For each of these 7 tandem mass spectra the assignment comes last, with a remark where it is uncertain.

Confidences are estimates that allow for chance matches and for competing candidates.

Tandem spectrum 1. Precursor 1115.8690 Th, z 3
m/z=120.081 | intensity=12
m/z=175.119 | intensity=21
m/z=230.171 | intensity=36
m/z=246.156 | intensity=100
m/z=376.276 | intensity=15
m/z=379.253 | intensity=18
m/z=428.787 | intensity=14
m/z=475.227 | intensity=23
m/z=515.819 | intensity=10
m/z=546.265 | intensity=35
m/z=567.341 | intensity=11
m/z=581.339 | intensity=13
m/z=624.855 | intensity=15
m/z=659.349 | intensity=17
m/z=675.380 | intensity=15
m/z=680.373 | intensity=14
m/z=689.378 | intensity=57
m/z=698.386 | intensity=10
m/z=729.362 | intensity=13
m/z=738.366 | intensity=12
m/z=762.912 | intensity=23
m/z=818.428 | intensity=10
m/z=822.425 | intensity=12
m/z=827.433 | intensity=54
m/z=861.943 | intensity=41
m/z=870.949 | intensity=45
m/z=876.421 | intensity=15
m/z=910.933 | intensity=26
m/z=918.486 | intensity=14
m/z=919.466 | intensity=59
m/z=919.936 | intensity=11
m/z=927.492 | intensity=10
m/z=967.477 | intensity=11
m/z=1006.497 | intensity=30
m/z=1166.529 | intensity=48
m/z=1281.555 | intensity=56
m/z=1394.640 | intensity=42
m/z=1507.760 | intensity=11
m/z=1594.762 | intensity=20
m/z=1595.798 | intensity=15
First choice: (+229.16)-T(+79.97)K(+229.16)SVSSMSEFESLLDC(+57.02)SPYLAGGDAR
Reliability: moderate, 70%
Not ruled out: (+229.16)-TK(+229.16)S(+79.97)VSSMSEFESLLDC(+57.02)SPYLAGGDAR (very weak, 25%)
Species: Rattus norvegicus
Interpreted peaks, taking the likeliest candidate: immonium F (120.081), y1 (175.119), cleaved tag (230.171), y2 (246.156), b3-98^2 (379.253), b4-98^2 (428.787), y5 (475.227), b6-98^2 (515.819), y6 (546.265), b7-98^2 (581.339), b8-98^2 (624.855), y7 (659.349), b9-98^2 (689.378), b9-18^2 (729.362), b9^2 (738.366), b10-98^2 (762.912), b11-98^2 (827.433), b12-98^2 (870.949), b11^2 (876.421), b12-18^2 (910.933), y9 (919.466), b12^2 (919.936), b13-98^2 (927.492), b13-18^2 (967.477), y10 (1006.497), y11 (1166.529), y12 (1281.555), y13 (1394.640), y15 (1594.762)

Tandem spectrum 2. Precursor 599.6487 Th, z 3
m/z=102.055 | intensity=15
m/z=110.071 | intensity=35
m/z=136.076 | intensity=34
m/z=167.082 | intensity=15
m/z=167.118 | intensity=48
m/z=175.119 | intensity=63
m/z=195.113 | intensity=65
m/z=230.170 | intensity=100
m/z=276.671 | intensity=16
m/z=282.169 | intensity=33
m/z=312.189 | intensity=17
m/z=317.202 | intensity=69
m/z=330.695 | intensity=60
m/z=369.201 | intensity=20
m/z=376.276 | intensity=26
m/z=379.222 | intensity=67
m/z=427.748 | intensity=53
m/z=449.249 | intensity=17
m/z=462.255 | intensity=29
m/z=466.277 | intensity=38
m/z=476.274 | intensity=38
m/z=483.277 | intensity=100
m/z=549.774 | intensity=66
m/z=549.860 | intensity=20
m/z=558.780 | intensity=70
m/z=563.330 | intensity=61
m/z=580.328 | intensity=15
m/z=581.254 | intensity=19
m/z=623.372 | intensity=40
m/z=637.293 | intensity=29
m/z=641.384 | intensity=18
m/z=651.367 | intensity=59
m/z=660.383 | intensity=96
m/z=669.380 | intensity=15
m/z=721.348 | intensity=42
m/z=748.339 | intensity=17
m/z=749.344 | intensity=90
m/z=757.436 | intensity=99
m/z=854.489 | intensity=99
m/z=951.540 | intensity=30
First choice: (+229.16)-SPS(+79.97)PAPPPPPPPPPR
Reliability: very strong, 98%
PTMs: a TMT 6/10/11-plex tag on the N-terminus and phosphorylation on S3; Chemical formula: C78[13C]4H127N19[15N]O23P; Backbone bonds with an ion: 10 of 14; Species: Rattus norvegicus
Interpreted peaks: internal-PP-28 (167.118), y1 (175.119), internal-PP (195.113), cleaved tag (230.170), y5^2 (282.169), b1 (317.202), y6^2 (330.695), y7^2 (379.222), y8^2 (427.748), y4-17 (449.249), y4 (466.277), y9^2 (476.274), b3-98 (483.277), y5 (563.330), b4-98 (580.328), b3 (581.254), b5-98 (651.367), y6 (660.383), a5 (721.348), b5 (749.344), y7 (757.436), y8 (854.489), y9 (951.540)

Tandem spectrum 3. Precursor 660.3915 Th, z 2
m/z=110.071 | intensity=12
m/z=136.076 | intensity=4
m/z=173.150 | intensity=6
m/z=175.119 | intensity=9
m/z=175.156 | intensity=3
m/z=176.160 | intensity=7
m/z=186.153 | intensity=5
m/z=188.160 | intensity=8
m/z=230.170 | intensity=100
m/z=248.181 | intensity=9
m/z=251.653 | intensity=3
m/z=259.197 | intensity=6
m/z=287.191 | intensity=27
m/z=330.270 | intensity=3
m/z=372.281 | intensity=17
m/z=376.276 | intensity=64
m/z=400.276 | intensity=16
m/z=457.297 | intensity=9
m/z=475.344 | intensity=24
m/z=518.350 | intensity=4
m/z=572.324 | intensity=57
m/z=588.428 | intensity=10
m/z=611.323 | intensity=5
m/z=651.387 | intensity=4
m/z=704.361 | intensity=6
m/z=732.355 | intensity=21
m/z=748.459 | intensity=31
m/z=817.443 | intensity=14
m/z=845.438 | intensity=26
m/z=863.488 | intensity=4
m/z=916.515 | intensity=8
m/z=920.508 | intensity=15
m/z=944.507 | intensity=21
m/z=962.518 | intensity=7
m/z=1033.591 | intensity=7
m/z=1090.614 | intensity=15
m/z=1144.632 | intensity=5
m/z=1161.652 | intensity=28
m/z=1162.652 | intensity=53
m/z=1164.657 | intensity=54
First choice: (+229.16)-GLGDC(+57.02)LVK(+229.16)
Reliability: very strong, 99%
PTMs: a TMT 6/10/11-plex tag on the N-terminus, carbamidomethylation on C5 and a TMT 6/10/11-plex tag on K8; Chemical formula: C52[13C]8H104N12[15N]2O16S; Backbone bonds with an ion: 7 of 7
Interpreted peaks: cleaved tag (230.170), a1 (259.197), b1 (287.191), a2 (372.281), y1 (376.276), b2 (400.276), b3 (457.297), y2 (475.344), b4 (572.324), y3 (588.428), parent-18^2 (651.387), a5 (704.361), b5 (732.355), y4 (748.459), a6 (817.443), b6 (845.438), y5 (863.488), a7 (916.515), y6 (920.508), b7 (944.507), y7 (1033.591)

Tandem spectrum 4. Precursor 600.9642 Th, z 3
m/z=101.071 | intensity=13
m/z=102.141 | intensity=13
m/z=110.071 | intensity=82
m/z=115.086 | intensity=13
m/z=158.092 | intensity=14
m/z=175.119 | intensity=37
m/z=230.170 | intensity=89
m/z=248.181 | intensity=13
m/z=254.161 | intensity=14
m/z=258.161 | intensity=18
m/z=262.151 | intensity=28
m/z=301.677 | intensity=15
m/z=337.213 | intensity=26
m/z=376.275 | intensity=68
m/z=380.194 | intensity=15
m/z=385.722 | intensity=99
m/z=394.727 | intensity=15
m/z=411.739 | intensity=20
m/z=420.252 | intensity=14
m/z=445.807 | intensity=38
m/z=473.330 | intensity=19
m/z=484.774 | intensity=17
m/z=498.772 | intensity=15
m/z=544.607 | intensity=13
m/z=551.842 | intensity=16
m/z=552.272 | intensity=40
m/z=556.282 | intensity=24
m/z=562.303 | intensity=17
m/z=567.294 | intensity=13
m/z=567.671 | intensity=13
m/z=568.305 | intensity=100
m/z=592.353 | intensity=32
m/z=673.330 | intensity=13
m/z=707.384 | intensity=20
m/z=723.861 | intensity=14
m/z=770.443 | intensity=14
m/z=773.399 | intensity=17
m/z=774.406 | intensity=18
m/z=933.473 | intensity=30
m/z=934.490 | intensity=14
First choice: (+229.16)-RESVS(+79.97)PEDSEK(+229.16)
Reliability: very strong, 99%
PTMs: a TMT 6/10/11-plex tag on the N-terminus, phosphorylation on S5 and a TMT 6/10/11-plex tag on K11; Chemical formula: C66[13C]8H124N17[15N]2O30P; Backbone bonds with an ion: 6 of 10; Species: Rattus norvegicus
Interpreted peaks: cleaved tag (230.170), b2^2 (258.161), b3^2 (301.677), y1 (376.275), b5-98^2 (385.722), b7-98^2 (498.772), b8-98^2 (556.282), parent-98^3 (568.305), y3 (592.353), y4 (707.384), b5-98 (770.443), y6 (933.473)

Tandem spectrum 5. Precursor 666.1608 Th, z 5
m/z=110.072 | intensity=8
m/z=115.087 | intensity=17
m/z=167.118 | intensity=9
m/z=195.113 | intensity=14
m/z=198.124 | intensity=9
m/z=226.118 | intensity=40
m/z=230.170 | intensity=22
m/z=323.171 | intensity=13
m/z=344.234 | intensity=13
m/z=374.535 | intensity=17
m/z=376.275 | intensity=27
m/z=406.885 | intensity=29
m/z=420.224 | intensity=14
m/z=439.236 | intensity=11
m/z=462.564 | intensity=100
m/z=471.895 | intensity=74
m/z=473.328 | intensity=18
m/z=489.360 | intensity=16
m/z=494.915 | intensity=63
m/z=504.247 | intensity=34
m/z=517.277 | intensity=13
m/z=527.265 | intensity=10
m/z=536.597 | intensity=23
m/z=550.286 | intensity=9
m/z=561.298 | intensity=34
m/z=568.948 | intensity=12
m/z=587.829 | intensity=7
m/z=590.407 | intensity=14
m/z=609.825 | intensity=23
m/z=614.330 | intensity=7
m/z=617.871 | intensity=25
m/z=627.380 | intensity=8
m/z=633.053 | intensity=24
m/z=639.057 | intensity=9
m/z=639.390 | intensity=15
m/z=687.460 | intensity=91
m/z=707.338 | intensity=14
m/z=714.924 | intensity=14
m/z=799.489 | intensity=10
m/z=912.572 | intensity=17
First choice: (+229.16)-VLSHDRDS(+79.97)PPPPPPPPPPPQPQPTLK(+229.16)
Reliability: moderate, 80%
Not ruled out: (+229.16)-VLS(+79.97)HDRDSPPPPPPPPPPPQPQPTLK(+229.16) (very weak, 20%)
Interpreted peaks, taking the likeliest candidate: immonium H (110.072), internal-PP-28 (167.118), internal-PP (195.113), internal-PQ-28 (198.124), internal-PQ (226.118), cleaved tag (230.170), internal-PPQ (323.171), y4^2 (344.234), y1 (376.275), internal-PPPQ (420.224), b10^3 (471.895), y2 (489.360), b11^3 (504.247), internal-PPPPQ (517.277), b12^3 (536.597), b8-98^2 (561.298), b13^3 (568.948), y3 (590.407), b9-98^2 (609.825), internal-PPPPPQ (614.330), y9^2 (617.871), y4 (687.460), b10^2 (707.338), y11^2 (714.924), y6 (912.572)

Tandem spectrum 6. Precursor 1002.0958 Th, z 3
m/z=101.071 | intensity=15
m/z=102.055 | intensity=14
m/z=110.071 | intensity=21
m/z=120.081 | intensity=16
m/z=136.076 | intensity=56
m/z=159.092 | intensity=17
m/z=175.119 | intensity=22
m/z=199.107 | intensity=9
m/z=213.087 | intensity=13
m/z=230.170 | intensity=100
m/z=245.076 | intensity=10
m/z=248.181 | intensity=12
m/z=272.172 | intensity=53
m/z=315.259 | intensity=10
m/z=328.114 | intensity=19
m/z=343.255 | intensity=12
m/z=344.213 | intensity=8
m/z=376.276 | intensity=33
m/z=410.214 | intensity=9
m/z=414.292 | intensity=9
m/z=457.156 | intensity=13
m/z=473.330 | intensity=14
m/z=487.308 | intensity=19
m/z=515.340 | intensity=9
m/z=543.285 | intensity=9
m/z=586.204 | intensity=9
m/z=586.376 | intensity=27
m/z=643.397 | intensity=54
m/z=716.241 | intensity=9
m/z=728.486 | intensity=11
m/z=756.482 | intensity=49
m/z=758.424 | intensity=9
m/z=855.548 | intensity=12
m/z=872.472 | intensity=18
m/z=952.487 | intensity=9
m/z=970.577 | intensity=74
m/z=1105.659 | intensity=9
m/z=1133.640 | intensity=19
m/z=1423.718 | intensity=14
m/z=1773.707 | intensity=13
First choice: (+229.16)-GSLVGLVDYPDDEEEDEEEESS(+79.97)PR
Reliability: moderate, 75%
Not ruled out: (+229.16)-GSLVGLVDYPDDEEEDEEEES(+79.97)SPR (very weak, 15%)
Species: Rattus norvegicus
Interpreted peaks, taking the likeliest candidate: immonium E (102.055), immonium Y (136.076), y1 (175.119), internal-PD (213.087), cleaved tag (230.170), internal-DE (245.076), y2 (272.172), internal-PDD (328.114), internal-PDDE (457.156), b3 (487.308), b4 (586.376), b5 (643.397), a6 (728.486), b6 (756.482), b7 (855.548), b8 (970.577), b9 (1133.640)

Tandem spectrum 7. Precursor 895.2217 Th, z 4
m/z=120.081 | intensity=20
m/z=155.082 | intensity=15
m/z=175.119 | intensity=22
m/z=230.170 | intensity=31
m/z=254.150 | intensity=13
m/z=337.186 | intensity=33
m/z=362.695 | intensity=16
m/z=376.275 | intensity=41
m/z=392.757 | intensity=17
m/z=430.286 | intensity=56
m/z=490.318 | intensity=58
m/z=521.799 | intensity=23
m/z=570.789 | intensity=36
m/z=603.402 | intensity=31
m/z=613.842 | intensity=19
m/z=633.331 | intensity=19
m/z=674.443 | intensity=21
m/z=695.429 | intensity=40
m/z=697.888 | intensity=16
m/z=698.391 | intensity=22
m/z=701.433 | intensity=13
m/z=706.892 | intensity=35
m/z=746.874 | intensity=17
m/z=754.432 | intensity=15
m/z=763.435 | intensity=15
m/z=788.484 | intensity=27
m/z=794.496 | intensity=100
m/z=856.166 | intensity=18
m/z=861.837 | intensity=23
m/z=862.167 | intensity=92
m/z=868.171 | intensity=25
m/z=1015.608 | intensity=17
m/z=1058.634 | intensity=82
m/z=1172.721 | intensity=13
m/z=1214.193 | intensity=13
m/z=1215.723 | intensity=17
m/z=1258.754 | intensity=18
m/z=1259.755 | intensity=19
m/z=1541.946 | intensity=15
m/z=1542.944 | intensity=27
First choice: (+229.16)-TVPPAVPGVT(+79.97)FLSGGQSEEEASINLNAINK(+229.16)
Reliability: weak, 55%
Not ruled out: (+229.16)-TVPPAVPGVTFLS(+79.97)GGQSEEEASINLNAINK(+229.16) (very weak, 20%); (+229.16)-TVPPAVPGVTFLSGGQS(+79.97)EEEASINLNAINK(+229.16) (very weak, 15%)
Interpreted peaks, taking the likeliest candidate: immonium F (120.081), cleaved tag (230.170), internal-VPG (254.150), y1 (376.275), b2 (430.286), y2 (490.318), y3 (603.402), y4 (674.443), b5 (695.429), y5 (788.484), b6 (794.496), y7 (1015.608), y9 (1215.723)

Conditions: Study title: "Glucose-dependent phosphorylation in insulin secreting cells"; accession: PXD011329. The biological source of the sample is Rattus norvegicus. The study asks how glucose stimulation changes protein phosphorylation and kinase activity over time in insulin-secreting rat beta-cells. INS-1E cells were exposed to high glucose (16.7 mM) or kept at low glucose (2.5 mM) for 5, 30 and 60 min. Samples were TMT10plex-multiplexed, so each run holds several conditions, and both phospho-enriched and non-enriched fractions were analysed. The protease used was trypsin. Acquisition was done on LTQ Orbitrap Elite.